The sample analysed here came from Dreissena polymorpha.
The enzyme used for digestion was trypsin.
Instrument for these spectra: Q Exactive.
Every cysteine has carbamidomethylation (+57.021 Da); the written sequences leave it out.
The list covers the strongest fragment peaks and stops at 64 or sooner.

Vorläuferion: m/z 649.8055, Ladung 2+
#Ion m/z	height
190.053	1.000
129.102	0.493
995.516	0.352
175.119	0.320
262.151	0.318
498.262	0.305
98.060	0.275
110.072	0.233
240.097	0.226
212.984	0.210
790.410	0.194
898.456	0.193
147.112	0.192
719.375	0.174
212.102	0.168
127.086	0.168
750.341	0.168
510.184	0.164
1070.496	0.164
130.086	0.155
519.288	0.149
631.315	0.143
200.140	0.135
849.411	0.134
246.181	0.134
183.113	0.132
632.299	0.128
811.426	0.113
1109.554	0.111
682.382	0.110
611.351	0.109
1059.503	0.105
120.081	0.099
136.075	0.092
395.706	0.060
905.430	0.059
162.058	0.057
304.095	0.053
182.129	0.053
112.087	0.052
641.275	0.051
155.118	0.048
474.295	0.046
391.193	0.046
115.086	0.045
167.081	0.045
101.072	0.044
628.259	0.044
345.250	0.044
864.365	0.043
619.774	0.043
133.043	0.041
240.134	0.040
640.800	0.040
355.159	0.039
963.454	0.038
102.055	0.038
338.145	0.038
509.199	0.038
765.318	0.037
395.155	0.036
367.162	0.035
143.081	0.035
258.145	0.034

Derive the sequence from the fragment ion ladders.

The neutral mass of the precursor (m/z 649.8055, 2+) is 1297.596 Da.

Start at 19.018 (water plus a proton) and follow the y series from the C-terminus:
y1 147.112: +128.094 = K
y2 246.181: +99.069 = V
y3 345.250: +99.069 = V
y4 474.295: +129.045 = E
y5 611.351: +137.056 = H
y6 682.382: +71.031 = A
y7 811.426: +129.044 = E
y8 898.456: +87.030 = S
y9 995.516: +97.060 = P
y10 1109.554: +114.038 = N
Subtract the last y ion from the whole peptide (MH+): 189.05 = M(+15.99) with the terminal +42.01

b series, reading in from the N-terminus, initial value a proton (1.007):
b1 190.053: +189.046 = M(+15.99) with the terminal +42.01
b2 304.095: +114.042 = N

Peptide: [Acetyl]-M[Oxidation]NPSEAHEVVK | calculated mass: 1297.597 Da.

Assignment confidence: 99%
Matched peaks: 190.05 -> b1, 129.10 -> y1-H2O, 995.52 -> y9, 498.26 -> y9^2+, 110.07 -> imm. H, 240.10 -> b2-CH4SO, 898.46 -> y8, 147.11 -> y1, 130.09 -> y1-NH3, 246.18 -> y2, 811.43 -> y7, 1109.55 -> y10, 682.38 -> y6, 611.35 -> y5, 162.06 -> a1, 304.10 -> b2, 474.30 -> y4, 345.25 -> y3, 640.80 -> p-H2O^2+, 102.06 -> imm. E, 338.15 -> internal-EAH